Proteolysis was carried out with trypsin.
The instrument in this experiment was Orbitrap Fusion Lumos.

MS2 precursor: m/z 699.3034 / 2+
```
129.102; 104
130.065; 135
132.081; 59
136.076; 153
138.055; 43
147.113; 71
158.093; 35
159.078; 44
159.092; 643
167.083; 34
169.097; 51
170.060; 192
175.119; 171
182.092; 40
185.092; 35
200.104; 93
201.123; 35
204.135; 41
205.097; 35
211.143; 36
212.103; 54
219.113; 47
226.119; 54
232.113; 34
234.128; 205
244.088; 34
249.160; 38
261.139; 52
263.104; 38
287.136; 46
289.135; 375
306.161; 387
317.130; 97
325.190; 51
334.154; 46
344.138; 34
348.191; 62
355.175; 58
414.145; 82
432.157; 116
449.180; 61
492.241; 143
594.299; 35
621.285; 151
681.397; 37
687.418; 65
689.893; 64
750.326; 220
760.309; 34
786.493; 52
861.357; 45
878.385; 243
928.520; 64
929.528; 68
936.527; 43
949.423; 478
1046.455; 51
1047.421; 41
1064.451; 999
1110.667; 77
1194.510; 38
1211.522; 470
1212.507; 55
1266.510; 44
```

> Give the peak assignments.
y(1) (175.12); y(2) (306.16); y(3) (492.24); y(4) (621.29); y(5) (750.33); y(6) (878.39); y(7) (949.42); y(8) (1064.45); y(9) (1211.52); b(2) (334.15); b(3) (449.18); y(1)-NH3 (158.09); y(2)-NH3 (289.14); y(6)-NH3 (861.36); y(8)-NH3 (1047.42); AQ internal (200.10); FD internal (263.10); imm. W (159.09)

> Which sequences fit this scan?
1. WFDAQEEWMR	secure, 99%

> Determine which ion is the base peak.
The peak at m/z 1064.451 is assigned to y(8), which represents the last 8 residues (DAQEEWMR), charge 1+.

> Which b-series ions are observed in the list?
b2 and b3.